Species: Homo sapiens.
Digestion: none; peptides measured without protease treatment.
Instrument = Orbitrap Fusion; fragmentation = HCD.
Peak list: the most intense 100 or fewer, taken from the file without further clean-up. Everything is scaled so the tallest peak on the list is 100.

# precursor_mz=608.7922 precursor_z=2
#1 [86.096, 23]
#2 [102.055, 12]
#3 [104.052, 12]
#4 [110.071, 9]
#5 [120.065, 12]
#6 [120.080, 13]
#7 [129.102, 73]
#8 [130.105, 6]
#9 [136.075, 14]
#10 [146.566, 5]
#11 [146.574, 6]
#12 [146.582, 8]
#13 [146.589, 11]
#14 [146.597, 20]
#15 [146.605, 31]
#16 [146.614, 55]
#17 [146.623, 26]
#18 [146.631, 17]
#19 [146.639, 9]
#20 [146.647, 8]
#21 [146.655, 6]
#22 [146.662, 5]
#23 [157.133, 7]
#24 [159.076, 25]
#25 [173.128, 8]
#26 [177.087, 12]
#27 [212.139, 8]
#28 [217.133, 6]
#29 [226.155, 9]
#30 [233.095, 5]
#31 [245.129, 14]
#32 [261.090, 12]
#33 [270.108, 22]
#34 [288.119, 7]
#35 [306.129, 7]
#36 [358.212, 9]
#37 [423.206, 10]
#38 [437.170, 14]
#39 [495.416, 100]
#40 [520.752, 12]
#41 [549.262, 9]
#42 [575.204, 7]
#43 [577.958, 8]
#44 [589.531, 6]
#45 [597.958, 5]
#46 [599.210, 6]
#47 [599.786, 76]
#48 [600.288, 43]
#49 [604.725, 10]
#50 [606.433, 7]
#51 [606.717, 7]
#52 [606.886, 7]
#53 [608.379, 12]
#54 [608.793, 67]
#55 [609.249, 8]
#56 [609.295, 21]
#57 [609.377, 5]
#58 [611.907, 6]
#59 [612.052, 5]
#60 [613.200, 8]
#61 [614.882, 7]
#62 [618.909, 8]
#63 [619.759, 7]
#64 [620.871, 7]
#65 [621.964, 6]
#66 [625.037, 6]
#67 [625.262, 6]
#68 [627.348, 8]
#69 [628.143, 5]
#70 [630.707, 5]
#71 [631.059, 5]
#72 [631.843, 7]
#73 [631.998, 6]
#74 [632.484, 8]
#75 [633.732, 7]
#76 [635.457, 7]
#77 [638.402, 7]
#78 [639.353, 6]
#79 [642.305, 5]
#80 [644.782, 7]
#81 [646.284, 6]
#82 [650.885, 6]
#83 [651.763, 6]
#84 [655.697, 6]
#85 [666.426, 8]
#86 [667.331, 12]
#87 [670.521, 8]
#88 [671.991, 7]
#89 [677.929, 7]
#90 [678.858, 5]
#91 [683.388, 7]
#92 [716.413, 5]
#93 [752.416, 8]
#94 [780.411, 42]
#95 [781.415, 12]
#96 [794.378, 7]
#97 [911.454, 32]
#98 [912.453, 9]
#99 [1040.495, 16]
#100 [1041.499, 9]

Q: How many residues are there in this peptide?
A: 10 amino acid residues.

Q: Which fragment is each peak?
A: {"120.065": "y(1)", "177.087": "y(2)", "306.129": "y(3)", "437.170": "y(4)", "794.378": "y(7)", "423.206": "b(3)", "667.331": "b(5)", "780.411": "b(6)", "911.454": "b(7)", "1040.495": "b(8)", "520.752": "b(8)²⁺", "549.262": "b(9)²⁺", "102.055": "y(1)-H2O", "159.076": "y(2)-H2O", "288.119": "y(3)-H2O", "212.139": "b(2)-CH4SO", "716.413": "b(6)-CH4SO", "752.416": "a(6)", "599.786": "parent-H2O²⁺", "608.793": "parent²⁺", "358.212": "internal-PFI", "86.096": "L/I immonium", "104.052": "M immonium", "120.080": "F immonium", "600.288": "parent-H2O²⁺ iso1", "609.295": "parent²⁺ iso1", "781.415": "b(6) iso1", "912.453": "b(7) iso1", "1041.499": "b(8) iso1"}

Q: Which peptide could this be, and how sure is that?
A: KM[+15.9949]FPFIMEGT
Probability correct: 99%
Other contenders: nothing close

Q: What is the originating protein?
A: Cytoskeleton-associated protein 5 (CKAP5, Q14008), residues 1324 to 1333.

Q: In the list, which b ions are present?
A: b3, b5, b6, b7, b8 and b9.

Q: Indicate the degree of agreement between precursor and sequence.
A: theoretical_mz=608.7907; error=+2.5 ppm.